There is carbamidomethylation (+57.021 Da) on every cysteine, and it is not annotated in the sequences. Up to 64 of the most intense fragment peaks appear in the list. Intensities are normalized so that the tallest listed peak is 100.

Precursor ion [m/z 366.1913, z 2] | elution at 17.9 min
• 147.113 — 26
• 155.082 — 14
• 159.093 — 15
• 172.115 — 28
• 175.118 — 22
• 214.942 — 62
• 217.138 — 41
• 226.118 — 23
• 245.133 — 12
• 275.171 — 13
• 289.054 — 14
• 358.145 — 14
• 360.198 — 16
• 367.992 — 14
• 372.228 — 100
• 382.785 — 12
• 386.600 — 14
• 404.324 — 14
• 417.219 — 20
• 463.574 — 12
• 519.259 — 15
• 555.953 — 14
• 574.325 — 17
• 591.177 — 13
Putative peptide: MLDPGAK
Match confidence: 90%
Modified residues: none
Elemental formula: C31H54N8O10S
Precursor mass error: -0.4 ppm
Cleavages seen: 4 of 6
Protein: Putative phthiocerol dimycocerosate transporter LppX (lppX, P9WK65)
Residues the ladder does not order: M1-L2, G5-A6
Peak labels:
• 147.113 — 26 <y1>
• 155.082 — 14 <?>
• 159.093 — 15 <?>
• 172.115 — 28 <?>
• 175.118 — 22 <?>
• 214.942 — 62 <?>
• 217.138 — 41 <a2>
• 226.118 — 23 <internal-PGA>
• 245.133 — 12 <b2>
• 275.171 — 13 <y3>
• 289.054 — 14 <?>
• 358.145 — 14 <?>
• 360.198 — 16 <?>
• 367.992 — 14 <?>
• 372.228 — 100 <y4>
• 382.785 — 12 <?>
• 386.600 — 14 <?>
• 404.324 — 14 <?>
• 417.219 — 20 <?>
• 463.574 — 12 <?>
• 519.259 — 15 <?>
• 555.953 — 14 <?>
• 574.325 — 17 <?>
• 591.177 — 13 <?>

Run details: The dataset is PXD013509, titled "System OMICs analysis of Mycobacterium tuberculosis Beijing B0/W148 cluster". The sample was taken from Mycobacterium tuberculosis. Experimental condition: material: cells; medium: Middlebrook 7H9 with OADC; extract: whole-cell lysate, in-gel trypsin digest. Proteins were digested with trypsin. Instrument | Q Exactive.